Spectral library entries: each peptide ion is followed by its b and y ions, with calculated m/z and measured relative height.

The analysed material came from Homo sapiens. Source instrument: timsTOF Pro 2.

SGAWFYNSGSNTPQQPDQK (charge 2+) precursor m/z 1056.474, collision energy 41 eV
m/z:275.171; intensity:100; label:y2
m/z:390.198; intensity:10; label:y3
m/z:402.177; intensity:20; label:b4
m/z:487.251; intensity:46; label:y4
m/z:549.246; intensity:27; label:b5
m/z:615.310; intensity:10; label:y5
m/z:712.309; intensity:75; label:b6
m/z:826.352; intensity:31; label:b7
m/z:840.421; intensity:70; label:y7
m/z:913.384; intensity:12; label:b8
m/z:1055.512; intensity:39; label:y9
m/z:1057.437; intensity:49; label:b10
m/z:1142.544; intensity:55; label:y10
m/z:1286.597; intensity:32; label:y12
m/z:1497.639; intensity:24; label:b14
m/z:1625.698; intensity:42; label:b15

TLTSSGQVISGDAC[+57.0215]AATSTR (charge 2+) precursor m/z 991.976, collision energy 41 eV
m/z:363.199; intensity:18; label:y3
m/z:547.272; intensity:59; label:b6
m/z:606.321; intensity:82; label:y6
m/z:766.351; intensity:61; label:y7
m/z:774.399; intensity:100; label:b8
m/z:837.388; intensity:80; label:y8
m/z:887.483; intensity:88; label:b9
m/z:974.515; intensity:95; label:b10
m/z:1009.437; intensity:61; label:y10
m/z:1096.469; intensity:18; label:y11
m/z:1146.564; intensity:38; label:b12
m/z:1209.553; intensity:52; label:y12
m/z:1217.601; intensity:18; label:b13
m/z:1377.631; intensity:36; label:b14

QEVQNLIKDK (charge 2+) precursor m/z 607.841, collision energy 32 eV
m/z:258.108; intensity:32; label:b2
m/z:262.140; intensity:22; label:y2
m/z:357.177; intensity:37; label:b3
m/z:390.235; intensity:100; label:y3
m/z:485.235; intensity:42; label:b4
m/z:503.319; intensity:62; label:y4
m/z:599.278; intensity:20; label:b5
m/z:616.403; intensity:35; label:y5
m/z:712.362; intensity:54; label:b6
m/z:730.446; intensity:88; label:y6
m/z:825.446; intensity:29; label:b7
m/z:858.504; intensity:80; label:y7
m/z:953.541; intensity:7; label:b8
m/z:957.573; intensity:44; label:y8
m/z:1068.568; intensity:55; label:b9
m/z:1086.615; intensity:23; label:y9

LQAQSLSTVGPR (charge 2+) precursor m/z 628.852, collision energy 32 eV
m/z:242.150; intensity:32; label:b2
m/z:272.172; intensity:22; label:y2
m/z:313.187; intensity:41; label:b3
m/z:329.193; intensity:30; label:y3
m/z:428.262; intensity:19; label:y4
m/z:441.246; intensity:22; label:b4
m/z:528.278; intensity:14; label:b5
m/z:529.309; intensity:18; label:y5
m/z:616.341; intensity:100; label:y6
m/z:641.362; intensity:20; label:b6
m/z:728.394; intensity:17; label:b7
m/z:729.425; intensity:41; label:y7
m/z:816.457; intensity:67; label:y8
m/z:829.441; intensity:21; label:b8
m/z:928.510; intensity:31; label:b9
m/z:944.516; intensity:59; label:y9
m/z:1015.553; intensity:59; label:y10
m/z:1143.612; intensity:8; label:y11

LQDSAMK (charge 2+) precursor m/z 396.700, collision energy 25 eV
m/z:278.153; intensity:9; label:y2
m/z:349.190; intensity:23; label:y3
m/z:436.222; intensity:24; label:y4
m/z:515.246; intensity:18; label:b5
m/z:551.249; intensity:47; label:y5
m/z:646.286; intensity:6; label:b6
m/z:679.308; intensity:100; label:y6

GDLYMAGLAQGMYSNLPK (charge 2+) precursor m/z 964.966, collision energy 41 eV
m/z:558.325; intensity:77; label:y5
m/z:580.244; intensity:98; label:b5
m/z:721.388; intensity:25; label:y6
m/z:821.386; intensity:81; label:b8
m/z:892.423; intensity:100; label:b9
m/z:909.450; intensity:72; label:y8
m/z:1020.482; intensity:18; label:b10
m/z:1037.508; intensity:84; label:y9
m/z:1108.546; intensity:67; label:y10
m/z:1349.688; intensity:61; label:y13

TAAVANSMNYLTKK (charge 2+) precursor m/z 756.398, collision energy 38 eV
m/z:244.129; intensity:56; label:b3
m/z:343.198; intensity:100; label:b4
m/z:376.255; intensity:81; label:y3
m/z:414.235; intensity:63; label:b5
m/z:489.340; intensity:77; label:y4
m/z:528.278; intensity:53; label:b6
m/z:615.310; intensity:24; label:b7
m/z:652.403; intensity:46; label:y5
m/z:766.446; intensity:42; label:y6
m/z:897.486; intensity:51; label:y7
m/z:984.518; intensity:68; label:y8
m/z:1023.456; intensity:47; label:b10
m/z:1098.561; intensity:76; label:y9
m/z:1169.598; intensity:53; label:y10
m/z:1268.667; intensity:26; label:y11
m/z:1339.704; intensity:37; label:y12
m/z:1365.683; intensity:37; label:b13

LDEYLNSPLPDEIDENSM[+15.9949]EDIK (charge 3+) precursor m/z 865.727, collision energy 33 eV
m/z:229.118; intensity:37; label:b2
m/z:260.197; intensity:43; label:y2
m/z:358.161; intensity:28; label:b3
m/z:369.671; intensity:46; label:y6^2+
m/z:375.224; intensity:17; label:y3
m/z:504.266; intensity:17; label:y4
m/z:521.224; intensity:32; label:b4
m/z:548.727; intensity:52; label:y9^2+
m/z:605.269; intensity:93; label:y10^2+
m/z:634.308; intensity:38; label:b5
m/z:651.302; intensity:29; label:y5
m/z:738.334; intensity:40; label:y6
m/z:748.351; intensity:29; label:b6
m/z:775.830; intensity:100; label:y13^2+
m/z:835.383; intensity:42; label:b7
m/z:852.377; intensity:13; label:y7
m/z:880.898; intensity:64; label:y15^2+
m/z:924.414; intensity:28; label:y16^2+
m/z:981.419; intensity:33; label:y8
m/z:981.436; intensity:39; label:y17^2+
m/z:1037.978; intensity:47; label:y18^2+
m/z:1045.520; intensity:21; label:b9
m/z:1096.446; intensity:41; label:y9
m/z:1119.510; intensity:61; label:y19^2+
m/z:1209.530; intensity:34; label:y10
m/z:1386.642; intensity:23; label:b12

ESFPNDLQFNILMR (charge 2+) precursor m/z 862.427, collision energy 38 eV
m/z:306.159; intensity:70; label:y2
m/z:419.243; intensity:64; label:y3
m/z:532.328; intensity:55; label:y4
m/z:646.370; intensity:61; label:y5
m/z:690.273; intensity:63; label:b6
m/z:793.439; intensity:81; label:y6
m/z:803.357; intensity:51; label:b7
m/z:921.497; intensity:28; label:y7
m/z:1034.582; intensity:100; label:y8
m/z:1149.609; intensity:25; label:y9
m/z:1263.651; intensity:31; label:y10
m/z:1360.704; intensity:27; label:y11
m/z:1418.695; intensity:12; label:b12

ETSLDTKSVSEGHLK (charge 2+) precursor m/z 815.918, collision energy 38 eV
m/z:454.277; intensity:41; label:y4
m/z:546.241; intensity:40; label:b5
m/z:647.288; intensity:40; label:b6
m/z:670.352; intensity:9; label:y6
m/z:769.420; intensity:45; label:y7
m/z:775.383; intensity:38; label:b7
m/z:856.452; intensity:100; label:y8
m/z:961.484; intensity:30; label:b9
m/z:984.547; intensity:53; label:y9
m/z:1085.595; intensity:45; label:y10
m/z:1177.558; intensity:79; label:b11
m/z:1234.580; intensity:9; label:b12
m/z:1313.706; intensity:8; label:y12
m/z:1371.639; intensity:27; label:b13